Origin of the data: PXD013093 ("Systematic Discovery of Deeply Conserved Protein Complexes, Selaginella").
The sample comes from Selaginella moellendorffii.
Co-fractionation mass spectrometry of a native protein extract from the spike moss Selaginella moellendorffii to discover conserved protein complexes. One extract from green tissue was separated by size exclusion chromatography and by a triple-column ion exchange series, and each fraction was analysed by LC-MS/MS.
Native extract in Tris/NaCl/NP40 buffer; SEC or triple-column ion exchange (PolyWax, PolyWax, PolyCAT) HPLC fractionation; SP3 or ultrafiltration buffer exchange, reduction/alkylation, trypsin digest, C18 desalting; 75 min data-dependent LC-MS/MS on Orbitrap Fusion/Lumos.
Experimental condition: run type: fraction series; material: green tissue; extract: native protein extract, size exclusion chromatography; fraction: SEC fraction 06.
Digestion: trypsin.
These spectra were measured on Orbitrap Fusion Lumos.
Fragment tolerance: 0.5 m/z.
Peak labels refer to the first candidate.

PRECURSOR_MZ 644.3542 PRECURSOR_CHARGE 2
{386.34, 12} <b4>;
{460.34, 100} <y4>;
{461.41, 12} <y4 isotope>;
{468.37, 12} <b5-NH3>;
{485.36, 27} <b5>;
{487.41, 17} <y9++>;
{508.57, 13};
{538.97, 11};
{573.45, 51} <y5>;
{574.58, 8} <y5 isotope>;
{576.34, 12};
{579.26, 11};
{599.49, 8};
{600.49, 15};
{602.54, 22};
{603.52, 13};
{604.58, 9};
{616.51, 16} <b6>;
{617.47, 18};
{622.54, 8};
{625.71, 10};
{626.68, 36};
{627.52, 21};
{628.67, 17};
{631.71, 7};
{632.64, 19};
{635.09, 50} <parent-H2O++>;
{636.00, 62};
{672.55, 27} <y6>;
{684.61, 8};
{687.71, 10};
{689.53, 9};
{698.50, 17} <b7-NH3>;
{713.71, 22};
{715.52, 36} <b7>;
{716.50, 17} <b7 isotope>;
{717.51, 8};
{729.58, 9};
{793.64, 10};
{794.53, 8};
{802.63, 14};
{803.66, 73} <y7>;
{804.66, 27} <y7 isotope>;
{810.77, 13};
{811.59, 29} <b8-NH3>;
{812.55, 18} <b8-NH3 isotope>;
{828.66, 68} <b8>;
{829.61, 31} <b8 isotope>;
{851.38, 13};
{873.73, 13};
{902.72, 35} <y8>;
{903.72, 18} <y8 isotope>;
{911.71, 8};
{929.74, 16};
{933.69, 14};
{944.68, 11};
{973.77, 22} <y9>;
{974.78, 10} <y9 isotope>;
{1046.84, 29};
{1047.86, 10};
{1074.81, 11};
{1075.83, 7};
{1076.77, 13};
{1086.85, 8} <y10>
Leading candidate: SNLAVMVIPTDK (near certain, 99%)
Formula: C56H98N14O18S
Calculated monoisotopic mass: 1286.6904 Da
Precursor mass error: +2.7 ppm
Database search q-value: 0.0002
Stretches of unproven order: S1-N2, P9-K12